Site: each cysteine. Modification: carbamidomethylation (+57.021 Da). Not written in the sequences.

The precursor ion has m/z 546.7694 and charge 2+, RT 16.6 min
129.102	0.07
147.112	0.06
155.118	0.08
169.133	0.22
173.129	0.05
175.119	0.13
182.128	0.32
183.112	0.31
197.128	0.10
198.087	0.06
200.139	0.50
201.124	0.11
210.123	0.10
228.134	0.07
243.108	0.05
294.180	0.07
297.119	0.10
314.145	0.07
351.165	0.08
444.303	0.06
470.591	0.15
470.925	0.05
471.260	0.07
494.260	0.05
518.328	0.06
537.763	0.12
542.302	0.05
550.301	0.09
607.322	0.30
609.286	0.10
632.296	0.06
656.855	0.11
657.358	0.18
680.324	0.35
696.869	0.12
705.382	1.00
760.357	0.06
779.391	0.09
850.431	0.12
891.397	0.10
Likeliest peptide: QNAVADEAFK (confidence 99%)
Monoisotopic mass: 1091.5247 Da | Precursor error: -0.4 ppm | Intensity explained: 21% | Bonds covered: 7 of 9 | Observed mass: 1091.524 Da | Stretches of unproven order: Q1-N2, E7-A8
Peak labels:
147.11 y1
294.18 y2
494.26 y4
609.29 y5
680.32 y6
779.39 y7
850.43 y8
243.11 b2
314.15 b3
129.10 y1-H2O
297.12 b3-NH3
537.76 prec-H2O(2+)

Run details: Recorded for this sample: material: biological traces on historical clothing; extract: SDS-PAGE single band, trypsin digest. The peptides come from proteins digested with trypsin. MS/MS acquired on Orbitrap Astral.